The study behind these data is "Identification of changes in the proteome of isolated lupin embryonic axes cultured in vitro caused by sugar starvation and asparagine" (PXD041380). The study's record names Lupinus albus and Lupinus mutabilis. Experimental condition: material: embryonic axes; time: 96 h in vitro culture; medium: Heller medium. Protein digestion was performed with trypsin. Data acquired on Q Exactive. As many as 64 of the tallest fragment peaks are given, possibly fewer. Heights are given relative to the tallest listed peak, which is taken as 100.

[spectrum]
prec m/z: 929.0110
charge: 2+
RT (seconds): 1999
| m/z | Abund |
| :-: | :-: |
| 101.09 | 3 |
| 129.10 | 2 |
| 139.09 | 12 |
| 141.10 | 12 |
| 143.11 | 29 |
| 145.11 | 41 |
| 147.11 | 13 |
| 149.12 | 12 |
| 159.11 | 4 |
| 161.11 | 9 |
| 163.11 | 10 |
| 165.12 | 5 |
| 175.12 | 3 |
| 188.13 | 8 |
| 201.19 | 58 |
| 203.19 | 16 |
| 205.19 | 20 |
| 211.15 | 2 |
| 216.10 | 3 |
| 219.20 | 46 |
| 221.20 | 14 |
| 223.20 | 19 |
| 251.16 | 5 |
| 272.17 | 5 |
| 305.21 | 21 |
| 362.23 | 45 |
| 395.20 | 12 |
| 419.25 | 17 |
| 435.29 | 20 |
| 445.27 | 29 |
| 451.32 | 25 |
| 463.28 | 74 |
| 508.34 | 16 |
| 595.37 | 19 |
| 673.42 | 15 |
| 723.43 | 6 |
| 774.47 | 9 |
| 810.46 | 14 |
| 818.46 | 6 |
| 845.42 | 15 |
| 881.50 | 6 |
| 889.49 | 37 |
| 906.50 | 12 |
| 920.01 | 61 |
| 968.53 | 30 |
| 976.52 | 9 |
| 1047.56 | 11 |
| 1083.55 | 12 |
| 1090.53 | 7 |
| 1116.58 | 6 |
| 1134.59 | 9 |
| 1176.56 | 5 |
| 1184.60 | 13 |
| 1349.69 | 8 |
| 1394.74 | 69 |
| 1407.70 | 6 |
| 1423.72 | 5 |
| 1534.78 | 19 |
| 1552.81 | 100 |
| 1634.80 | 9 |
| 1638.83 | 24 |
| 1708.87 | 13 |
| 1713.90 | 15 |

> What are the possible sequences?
{"(+304.21)-GTPLTN(+0.98)SASQSGK(+304.21)": "99%"}

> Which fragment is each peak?
451.32 = y1+; 508.34 = y2+; 595.37 = y3+; 723.43 = y4+; 810.46 = y5+; 881.50 = y6+; 968.53 = y7+; 1083.55 = y8+; 1184.60 = y9+; 1394.74 = y11+; 362.23 = b1+; 463.28 = b2+; 673.42 = b4+; 774.47 = b5+; 889.49 = b6+; 976.52 = b7+; 1047.56 = b8+; 1134.59 = b9+; 445.27 = b2-H2O+; 1116.58 = b9-H2O+; 435.29 = a2+; 920.01 = precursor-H2O++; 305.21 = whole tag

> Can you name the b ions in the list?
b1, b2, b4, b5, b6, b7, b8 and b9.